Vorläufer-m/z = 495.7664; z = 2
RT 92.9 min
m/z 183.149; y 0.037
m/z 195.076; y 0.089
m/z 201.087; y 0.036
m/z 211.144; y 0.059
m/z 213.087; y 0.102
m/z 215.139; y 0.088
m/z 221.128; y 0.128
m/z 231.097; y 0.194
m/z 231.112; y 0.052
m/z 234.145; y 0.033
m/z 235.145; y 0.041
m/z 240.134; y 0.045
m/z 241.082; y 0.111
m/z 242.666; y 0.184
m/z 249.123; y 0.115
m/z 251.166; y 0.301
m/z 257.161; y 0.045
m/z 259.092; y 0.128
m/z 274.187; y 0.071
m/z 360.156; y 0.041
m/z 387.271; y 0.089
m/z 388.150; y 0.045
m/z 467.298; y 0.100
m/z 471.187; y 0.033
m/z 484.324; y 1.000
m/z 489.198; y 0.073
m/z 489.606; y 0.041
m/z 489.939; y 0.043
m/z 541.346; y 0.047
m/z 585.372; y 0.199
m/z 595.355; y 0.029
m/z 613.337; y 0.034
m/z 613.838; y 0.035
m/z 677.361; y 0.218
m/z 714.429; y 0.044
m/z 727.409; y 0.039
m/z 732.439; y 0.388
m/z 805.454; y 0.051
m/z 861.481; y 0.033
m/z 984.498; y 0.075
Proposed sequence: EEFTPLVR - 99%
Modifications: none | Calculated mass: 989.5182 Da | Precursor mass error: +0.1 ppm | Explained intensity: 69% | Bond coverage: 6 of 7 | Organism: Chlorobaculum tepidum | Measured neutral mass: 989.518 Da | Order taken from the database: V7-R8
Matched peaks:
183.149: internal PL-CO
211.144: internal PL
221.128: internal FT-CO
231.097: a2
231.112: internal FT-H2O
241.082: b2-H2O
242.666: y4^2+
249.123: internal FT
257.161: y2-NH3
259.092: b2
274.187: y2
387.271: y3
388.150: b3-H2O
467.298: y4-NH3
484.324: y4
489.198: b4-H2O
585.372: y5
714.429: y6-H2O
732.439: y6
861.481: y7

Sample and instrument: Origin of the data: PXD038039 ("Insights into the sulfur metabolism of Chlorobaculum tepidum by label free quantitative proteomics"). The sample was sourced from Chlorobaculum tepidum TLS. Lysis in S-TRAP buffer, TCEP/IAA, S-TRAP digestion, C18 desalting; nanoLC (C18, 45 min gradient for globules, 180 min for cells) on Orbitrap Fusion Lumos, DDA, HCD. Sample conditions: material: whole cell lysate; time: 20 hours post incubation. Digestion was done with trypsin. Fragmentation used: HCD.